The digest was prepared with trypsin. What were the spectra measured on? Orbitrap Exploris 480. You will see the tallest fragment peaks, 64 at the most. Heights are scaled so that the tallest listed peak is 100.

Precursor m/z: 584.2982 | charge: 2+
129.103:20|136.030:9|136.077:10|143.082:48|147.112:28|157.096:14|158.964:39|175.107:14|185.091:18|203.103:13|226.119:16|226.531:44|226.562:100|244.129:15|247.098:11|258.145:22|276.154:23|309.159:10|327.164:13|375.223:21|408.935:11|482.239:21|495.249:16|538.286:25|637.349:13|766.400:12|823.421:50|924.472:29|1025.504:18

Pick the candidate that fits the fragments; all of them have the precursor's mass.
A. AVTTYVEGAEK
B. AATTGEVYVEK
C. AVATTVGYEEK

Result: B, AATTGEVYVEK. A count of matched b and y ions gives 2 for A, 11 for B and 2 for C.

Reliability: very high
Fragment annotation: 823.421: y7, 143.082: b2, 924.472: y8, 147.112: y1, 538.286: y4, 276.154: y2, 258.145: y2-H2O, 375.223: y3, 129.103: y1-H2O, 1025.504: y9, 185.091: internal TT-H2O, 226.119: b3-H2O, 244.129: b3, 175.107: internal TT-CO, 203.103: internal TT, 637.349: y5, 327.164: b4-H2O, 766.400: y6, 136.077: immonium Y